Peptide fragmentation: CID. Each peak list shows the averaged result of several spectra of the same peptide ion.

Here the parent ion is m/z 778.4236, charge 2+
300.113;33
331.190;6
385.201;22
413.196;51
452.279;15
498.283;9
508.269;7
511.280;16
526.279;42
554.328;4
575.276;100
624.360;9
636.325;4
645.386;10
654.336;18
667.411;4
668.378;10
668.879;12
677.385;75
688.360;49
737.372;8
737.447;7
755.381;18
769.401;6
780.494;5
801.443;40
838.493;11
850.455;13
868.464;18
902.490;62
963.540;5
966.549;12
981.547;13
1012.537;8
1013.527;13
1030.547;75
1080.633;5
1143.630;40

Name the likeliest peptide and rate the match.
SDPIIQTLLPM[Oxidation]SPK
Confidence: confident

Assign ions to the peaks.
m/z 575.28: y5
m/z 677.39: y12^2
m/z 1030.55: y9
m/z 902.49: y8
m/z 413.20: b4
m/z 688.36: y6
m/z 526.28: b5
m/z 801.44: y7
m/z 1143.63: y10
m/z 300.11: b3
m/z 385.20: a4
m/z 654.34: b6
m/z 755.38: b7
m/z 868.46: b8
m/z 511.28: y5-CH4SO
m/z 452.28: int(PIIQ)
m/z 1013.53: y9-NH3
m/z 981.55: b9
m/z 850.46: b8-H2O
m/z 668.88: y12-H2O^2 isotope
m/z 966.55: y9-CH4SO
m/z 838.49: y8-CH4SO
m/z 668.38: y12-H2O^2
m/z 645.39: y12-CH4SO^2
m/z 498.28: a5
m/z 624.36: y6-CH4SO
m/z 737.37: b7-H2O
m/z 1012.54: y9-H2O
m/z 737.45: y7-CH4SO
m/z 508.27: b5-H2O
m/z 331.19: y3
m/z 769.40: precursor-H2O^2
m/z 963.54: b9-H2O
m/z 636.33: b6-H2O

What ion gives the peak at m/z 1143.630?
The ion y10 accounts for m/z 1143.630: the last 10 residues (IQTLLPMSPK), charge 1+.